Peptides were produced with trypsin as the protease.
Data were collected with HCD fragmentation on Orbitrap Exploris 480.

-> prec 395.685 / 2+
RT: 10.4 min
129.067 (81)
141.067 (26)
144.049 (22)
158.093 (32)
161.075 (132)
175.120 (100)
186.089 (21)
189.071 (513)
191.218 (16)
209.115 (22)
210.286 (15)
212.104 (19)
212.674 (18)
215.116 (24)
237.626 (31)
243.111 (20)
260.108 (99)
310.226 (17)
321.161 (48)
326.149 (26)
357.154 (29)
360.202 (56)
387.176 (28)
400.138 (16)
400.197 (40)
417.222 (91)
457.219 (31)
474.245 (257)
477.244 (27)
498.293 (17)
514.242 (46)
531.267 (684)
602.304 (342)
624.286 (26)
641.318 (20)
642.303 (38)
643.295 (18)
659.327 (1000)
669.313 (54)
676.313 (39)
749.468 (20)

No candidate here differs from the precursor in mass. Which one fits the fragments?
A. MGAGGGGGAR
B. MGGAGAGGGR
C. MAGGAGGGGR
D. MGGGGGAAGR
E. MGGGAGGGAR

MGAGGGGGAR, choice A.

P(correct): 99%
Ion assignments:
GA internal 129.067
y1-NH3 158.093
a2 161.075
y1 175.120
GAG internal 186.089
b2 189.071
y5^2 209.115
y6^2 237.626
GAGG internal 243.111
b3 260.108
y4 360.202
p-NH3^2 387.176
y5-NH3 400.197
y5 417.222
y6-NH3 457.219
y6 474.245
y7-NH3 514.242
y7 531.267
y8 602.304
y9-NH3 642.303
y9 659.327